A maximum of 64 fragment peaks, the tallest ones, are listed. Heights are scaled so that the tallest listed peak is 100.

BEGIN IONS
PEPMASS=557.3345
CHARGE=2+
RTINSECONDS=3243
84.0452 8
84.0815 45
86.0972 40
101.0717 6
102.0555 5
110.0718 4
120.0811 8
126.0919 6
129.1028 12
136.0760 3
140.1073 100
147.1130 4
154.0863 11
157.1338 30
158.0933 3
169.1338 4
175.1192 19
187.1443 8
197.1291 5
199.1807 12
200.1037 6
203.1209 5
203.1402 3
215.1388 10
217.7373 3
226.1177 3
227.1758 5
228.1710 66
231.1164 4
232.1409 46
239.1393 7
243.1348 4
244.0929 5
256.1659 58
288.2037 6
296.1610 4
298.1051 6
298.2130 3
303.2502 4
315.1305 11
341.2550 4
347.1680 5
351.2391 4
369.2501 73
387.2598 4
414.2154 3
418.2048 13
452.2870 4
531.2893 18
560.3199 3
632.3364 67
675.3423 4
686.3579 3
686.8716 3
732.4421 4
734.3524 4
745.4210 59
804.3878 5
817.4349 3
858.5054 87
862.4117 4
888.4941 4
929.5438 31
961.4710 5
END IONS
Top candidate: K[Propionyl]ALLTLADGR
Estimated confidence: 90%
Mass error: -0.8 ppm; Cleavages seen: 9 of 9; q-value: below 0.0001; Protein: Annexin A3 (ANXA3, P12429); Protein positions: 154-163; Protein's organism: Homo sapiens; Precursor neutral mass: 1112.654 Da
Peak assignments: 858.51 = y_8; 369.25 = b_3; 632.34 = y_6; 228.17 = a_2; 745.42 = y_7; 256.17 = b_2; 232.14 = y_2; 86.10 = imm L/I; 929.54 = y_9; 157.13 = a_1; 175.12 = y_1; 531.29 = y_5; 418.20 = y_4; 199.18 = LL-CO internal; 215.14 = LT internal; 187.14 = LT-CO internal; 239.14 = b_2-NH3; 227.18 = LL internal; 347.17 = y_3; 197.13 = LT-H2O internal; 244.09 = ADG internal; 351.24 = b_3-H2O; 341.26 = a_3; 158.09 = y_1-NH3; 298.21 = ALL internal

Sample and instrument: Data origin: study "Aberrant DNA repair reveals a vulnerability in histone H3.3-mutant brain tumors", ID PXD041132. The biological material was derived from Homo sapiens. Sample conditions: strain: U2OS; material: cells (histone gel bands from total extract). The peptides result from digestion with trypsin. Setup: Q Exactive HF, HCD.